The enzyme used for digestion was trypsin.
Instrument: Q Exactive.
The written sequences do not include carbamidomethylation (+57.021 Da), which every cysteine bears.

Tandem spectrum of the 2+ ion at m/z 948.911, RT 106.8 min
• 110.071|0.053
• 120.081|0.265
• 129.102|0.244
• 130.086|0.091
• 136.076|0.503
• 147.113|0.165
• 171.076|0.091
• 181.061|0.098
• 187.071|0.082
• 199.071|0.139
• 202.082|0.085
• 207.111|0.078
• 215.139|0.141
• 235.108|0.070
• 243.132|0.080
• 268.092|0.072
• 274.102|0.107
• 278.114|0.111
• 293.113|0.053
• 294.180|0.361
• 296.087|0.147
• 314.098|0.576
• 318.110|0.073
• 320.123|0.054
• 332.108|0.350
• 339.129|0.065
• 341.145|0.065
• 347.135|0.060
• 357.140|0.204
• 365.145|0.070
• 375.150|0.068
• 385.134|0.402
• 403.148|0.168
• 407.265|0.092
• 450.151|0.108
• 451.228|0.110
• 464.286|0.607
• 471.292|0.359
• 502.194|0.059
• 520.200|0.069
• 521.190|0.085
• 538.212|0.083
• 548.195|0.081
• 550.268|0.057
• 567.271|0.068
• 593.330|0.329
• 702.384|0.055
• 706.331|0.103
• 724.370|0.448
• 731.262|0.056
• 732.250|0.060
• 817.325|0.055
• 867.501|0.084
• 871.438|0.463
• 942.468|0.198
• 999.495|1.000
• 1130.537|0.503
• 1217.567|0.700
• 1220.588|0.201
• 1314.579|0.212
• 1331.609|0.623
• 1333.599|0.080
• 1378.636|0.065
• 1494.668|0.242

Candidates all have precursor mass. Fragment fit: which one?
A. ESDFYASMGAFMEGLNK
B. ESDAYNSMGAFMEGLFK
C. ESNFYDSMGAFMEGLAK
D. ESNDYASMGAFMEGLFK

Answer: B
Compare the matched b and y ions: 2 for A, 15 for B, 1 for C and 11 for D.

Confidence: firm
What each peak is:
120.081 imm F
129.102 y1-H2O
130.086 y1-NH3
136.076 imm Y
147.113 y1
187.071 int. DA
199.071 b2-H2O
202.082 int. NS
207.111 int. AY-CO
235.108 int. AY
274.102 int. SDA
278.114 int. YN
294.180 y2
314.098 b3-H2O
318.110 int. MEG
332.108 b3
347.135 int. SMGA
365.145 int. YNS
375.150 a4
385.134 b4-H2O
403.148 b4
407.265 y3
464.286 y4
548.195 b5-H2O
593.330 y5
724.370 y6
871.438 y7
942.468 y8
999.495 y9
1130.537 y10
1217.567 y11
1314.579 y12-NH3
1331.609 y12
1494.668 y13